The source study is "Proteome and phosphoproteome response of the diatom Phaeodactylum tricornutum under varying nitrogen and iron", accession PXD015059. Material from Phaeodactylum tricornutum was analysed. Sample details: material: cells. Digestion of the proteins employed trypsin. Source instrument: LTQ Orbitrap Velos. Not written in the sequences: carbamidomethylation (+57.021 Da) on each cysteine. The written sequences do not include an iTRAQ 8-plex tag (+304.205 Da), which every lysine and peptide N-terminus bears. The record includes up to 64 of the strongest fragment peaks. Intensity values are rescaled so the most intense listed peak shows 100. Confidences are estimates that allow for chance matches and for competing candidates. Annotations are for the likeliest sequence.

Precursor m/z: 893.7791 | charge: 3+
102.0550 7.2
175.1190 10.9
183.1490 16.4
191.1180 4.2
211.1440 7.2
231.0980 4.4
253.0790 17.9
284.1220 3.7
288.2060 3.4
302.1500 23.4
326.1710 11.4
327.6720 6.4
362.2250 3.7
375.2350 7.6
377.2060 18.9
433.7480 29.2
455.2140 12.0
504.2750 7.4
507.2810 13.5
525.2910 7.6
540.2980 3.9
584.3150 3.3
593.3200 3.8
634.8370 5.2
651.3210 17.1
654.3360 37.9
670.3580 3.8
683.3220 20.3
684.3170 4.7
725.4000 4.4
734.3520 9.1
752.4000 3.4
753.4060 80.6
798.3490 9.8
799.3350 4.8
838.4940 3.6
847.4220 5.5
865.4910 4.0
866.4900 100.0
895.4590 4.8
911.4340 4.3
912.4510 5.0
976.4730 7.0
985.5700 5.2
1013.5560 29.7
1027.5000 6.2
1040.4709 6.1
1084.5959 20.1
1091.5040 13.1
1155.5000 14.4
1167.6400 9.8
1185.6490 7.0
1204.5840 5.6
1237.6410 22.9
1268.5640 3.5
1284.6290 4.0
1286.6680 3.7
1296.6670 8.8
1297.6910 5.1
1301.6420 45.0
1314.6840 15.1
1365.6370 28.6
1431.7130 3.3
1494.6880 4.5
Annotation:
| m/z | ion |
|---|---|
| 102.06 | imm. E |
| 175.12 | y1 |
| 183.15 | int(PL-CO) |
| 211.14 | int(PL) |
| 231.10 | int(TE) |
| 288.21 | y2 |
| 326.17 | int(PLD) |
| 375.24 | y3 |
| 455.21 | int(EPLD) |
| 504.28 | y4 |
| 507.28 | b2-H2O |
| 525.29 | b2 |
| 651.32 | y5 |
| 654.34 | b3 |
| 683.32 | y11++ |
| 734.35 | y6-CH4SO |
| 753.41 | b4 |
| 798.35 | y6 |
| 838.49 | a5 |
| 866.49 | b5 |
| 911.43 | y7 |
| 976.47 | y8-CH4SO |
| 985.57 | a6 |
| 1013.56 | b6 |
| 1040.47 | y8 |
| 1084.60 | b7 |
| 1091.50 | y9-CH4SO |
| 1155.50 | y9 |
| 1167.64 | b8-H2O |
| 1185.65 | b8 |
| 1204.58 | y10-CH4SO |
| 1268.56 | y10 |
| 1296.67 | b9-H2O |
| 1301.64 | y11-CH4SO |
| 1314.68 | b9 |
| 1365.64 | y11 |
| 1494.69 | y12 |
Shortlist: {"GYEVLFATEPLDEIM[Oxidation]M[Oxidation]ESLR": 0.99}
Elemental formula: C111[13C]7H187N26[15N]O39S2; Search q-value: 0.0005; Source protein: Heat shock protein Hsp90 (HSP90, B7GEF7); Protein positions: 534-553; Neutral mass: 2678.315 Da; Order not shown by the fragments: G1-Y2